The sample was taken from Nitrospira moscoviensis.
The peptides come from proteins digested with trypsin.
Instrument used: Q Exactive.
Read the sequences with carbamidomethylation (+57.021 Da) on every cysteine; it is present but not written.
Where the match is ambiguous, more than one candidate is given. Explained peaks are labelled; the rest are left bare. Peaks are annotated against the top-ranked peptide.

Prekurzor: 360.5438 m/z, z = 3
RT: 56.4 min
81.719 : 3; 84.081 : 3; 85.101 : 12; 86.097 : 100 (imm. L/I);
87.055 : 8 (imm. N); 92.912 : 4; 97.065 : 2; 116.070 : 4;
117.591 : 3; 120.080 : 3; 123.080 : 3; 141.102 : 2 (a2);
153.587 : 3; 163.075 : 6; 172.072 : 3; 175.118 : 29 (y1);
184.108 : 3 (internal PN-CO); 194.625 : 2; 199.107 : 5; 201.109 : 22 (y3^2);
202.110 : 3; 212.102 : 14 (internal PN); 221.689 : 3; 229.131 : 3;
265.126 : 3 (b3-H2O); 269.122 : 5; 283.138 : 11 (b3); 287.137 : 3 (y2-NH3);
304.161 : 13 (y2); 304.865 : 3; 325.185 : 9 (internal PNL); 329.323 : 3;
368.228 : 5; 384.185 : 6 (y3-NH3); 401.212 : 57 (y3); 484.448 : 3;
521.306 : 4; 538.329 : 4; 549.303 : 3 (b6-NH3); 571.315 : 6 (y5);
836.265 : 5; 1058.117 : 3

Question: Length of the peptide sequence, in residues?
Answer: The peptide is 10 residues long.

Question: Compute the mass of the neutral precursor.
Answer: Take the m/z, subtract 1.00728, multiply what remains by 3, and you get 1078.610 Da.

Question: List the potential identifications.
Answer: APNLLGLPER - 99%

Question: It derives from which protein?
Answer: Putative dihem cytochrome c (NITMOv2_3642, A0A0K2GGR8), residues 181 to 190.